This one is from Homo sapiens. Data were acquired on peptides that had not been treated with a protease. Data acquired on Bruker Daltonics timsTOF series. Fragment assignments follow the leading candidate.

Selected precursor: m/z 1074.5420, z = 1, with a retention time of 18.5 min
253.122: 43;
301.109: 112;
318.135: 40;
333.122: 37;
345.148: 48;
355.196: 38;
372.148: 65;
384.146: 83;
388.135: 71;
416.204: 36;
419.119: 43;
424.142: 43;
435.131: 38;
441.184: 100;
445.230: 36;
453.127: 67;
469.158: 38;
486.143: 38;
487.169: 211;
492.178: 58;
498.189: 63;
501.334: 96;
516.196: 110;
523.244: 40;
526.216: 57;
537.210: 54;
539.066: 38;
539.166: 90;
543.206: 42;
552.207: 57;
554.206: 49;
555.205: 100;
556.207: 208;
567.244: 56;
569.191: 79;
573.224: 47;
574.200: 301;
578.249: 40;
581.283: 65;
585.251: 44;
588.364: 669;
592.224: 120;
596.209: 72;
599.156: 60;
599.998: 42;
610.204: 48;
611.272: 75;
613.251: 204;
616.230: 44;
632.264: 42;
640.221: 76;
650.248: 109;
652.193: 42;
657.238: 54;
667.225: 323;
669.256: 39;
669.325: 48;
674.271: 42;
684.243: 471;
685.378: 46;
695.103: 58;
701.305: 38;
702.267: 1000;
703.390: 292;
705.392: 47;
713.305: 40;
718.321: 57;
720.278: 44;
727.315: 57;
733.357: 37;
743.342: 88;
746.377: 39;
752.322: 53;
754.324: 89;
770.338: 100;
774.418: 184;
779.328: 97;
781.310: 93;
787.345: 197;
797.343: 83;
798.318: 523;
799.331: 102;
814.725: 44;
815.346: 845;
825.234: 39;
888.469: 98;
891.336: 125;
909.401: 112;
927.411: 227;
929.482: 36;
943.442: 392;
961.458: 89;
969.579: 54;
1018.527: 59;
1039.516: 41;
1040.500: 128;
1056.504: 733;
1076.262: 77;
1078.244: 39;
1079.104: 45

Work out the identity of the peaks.
501.334  y4
588.364  y5
703.390  y6
774.418  y7
888.469  y8
301.109  b3
372.148  b4
487.169  b5
574.200  b6
702.267  b7
815.346  b8
943.442  b9
685.378  y6-H2O
469.158  b5-H2O
556.207  b6-H2O
684.243  b7-H2O
797.343  b8-H2O
798.318  b8-NH3
674.271  a7
787.345  a8
1056.504  precursor-H2O
799.331  b8-NH3 13C

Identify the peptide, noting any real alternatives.
1. GENADSQIKL (confident, 99%)

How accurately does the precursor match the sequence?
Taking 1074.5426 as the calculated m/z, the error equals -0.5 ppm.